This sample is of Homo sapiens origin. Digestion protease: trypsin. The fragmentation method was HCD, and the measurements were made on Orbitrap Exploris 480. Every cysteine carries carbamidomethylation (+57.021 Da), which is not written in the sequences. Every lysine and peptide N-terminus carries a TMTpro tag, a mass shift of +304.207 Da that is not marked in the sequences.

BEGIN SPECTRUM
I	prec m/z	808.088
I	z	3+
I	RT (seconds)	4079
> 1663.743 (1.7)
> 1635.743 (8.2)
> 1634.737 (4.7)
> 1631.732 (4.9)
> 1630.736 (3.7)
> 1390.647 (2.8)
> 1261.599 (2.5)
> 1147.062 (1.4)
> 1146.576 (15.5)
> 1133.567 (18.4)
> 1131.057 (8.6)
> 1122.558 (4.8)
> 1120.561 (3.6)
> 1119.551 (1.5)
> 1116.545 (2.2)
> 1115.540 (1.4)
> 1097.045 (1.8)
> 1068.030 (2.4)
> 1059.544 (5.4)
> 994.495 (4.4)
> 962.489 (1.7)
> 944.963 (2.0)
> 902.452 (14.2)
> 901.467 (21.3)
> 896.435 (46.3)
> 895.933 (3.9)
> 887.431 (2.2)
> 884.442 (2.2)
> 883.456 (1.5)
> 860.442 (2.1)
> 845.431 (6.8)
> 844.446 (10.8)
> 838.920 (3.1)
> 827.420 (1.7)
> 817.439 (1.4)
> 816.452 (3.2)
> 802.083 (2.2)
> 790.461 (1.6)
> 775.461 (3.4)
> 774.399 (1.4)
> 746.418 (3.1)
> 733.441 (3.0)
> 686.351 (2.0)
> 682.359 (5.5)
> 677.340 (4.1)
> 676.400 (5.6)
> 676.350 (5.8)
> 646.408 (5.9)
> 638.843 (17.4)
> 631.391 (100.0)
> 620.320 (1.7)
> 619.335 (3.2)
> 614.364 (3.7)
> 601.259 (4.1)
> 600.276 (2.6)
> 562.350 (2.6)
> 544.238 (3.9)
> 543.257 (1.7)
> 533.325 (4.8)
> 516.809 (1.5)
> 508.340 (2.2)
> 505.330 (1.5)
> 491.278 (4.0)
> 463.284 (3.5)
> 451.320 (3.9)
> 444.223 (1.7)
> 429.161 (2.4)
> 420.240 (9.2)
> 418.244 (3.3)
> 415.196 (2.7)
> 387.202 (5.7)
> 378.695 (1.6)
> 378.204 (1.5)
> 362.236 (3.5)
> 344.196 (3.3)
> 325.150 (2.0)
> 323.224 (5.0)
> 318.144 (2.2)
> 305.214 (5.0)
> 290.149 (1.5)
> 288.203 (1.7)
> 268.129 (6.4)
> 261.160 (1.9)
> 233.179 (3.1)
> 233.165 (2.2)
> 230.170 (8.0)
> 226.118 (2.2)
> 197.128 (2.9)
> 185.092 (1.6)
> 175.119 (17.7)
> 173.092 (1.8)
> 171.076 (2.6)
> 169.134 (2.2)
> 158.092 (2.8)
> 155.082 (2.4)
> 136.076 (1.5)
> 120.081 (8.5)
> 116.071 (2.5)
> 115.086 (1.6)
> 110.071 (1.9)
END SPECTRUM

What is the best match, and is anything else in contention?
GTVNVTREDSPSEDPVFLR, almost certain, 99%

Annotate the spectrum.
120.081 F immonium, 158.092 y1-NH3, 169.134 internal PV-CO, 175.119 y1, 185.092 internal SP, 197.128 internal PV, 233.165 internal FL-CO, 261.160 internal FL, 288.203 y2, 305.214 intact tag, 344.196 internal PVF, 362.236 b1, 418.244 y3-NH3, 429.161 internal EDSP, 463.284 b2, 516.809 b7(2+), 562.350 b3, 614.364 y5-NH3, 631.391 y5, 638.843 b9(2+), 682.359 b10(2+), 746.418 y6, 774.399 b12(2+), 775.461 b5, 802.083 p-H2O(3+), 838.920 b13(2+), 887.431 b14-H2O(2+), 896.435 b14(2+), 944.963 b15(2+), 962.489 y8, 994.495 b16(2+), 1059.544 y9, 1068.030 b17(2+), 1146.576 y10, 1261.599 y11, 1390.647 y12

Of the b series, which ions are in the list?
b1, b2, b3, b5, b7, b9, b10, b12, b13, b14, b15, b16 and b17.

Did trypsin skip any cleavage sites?
1, C-terminal to R7.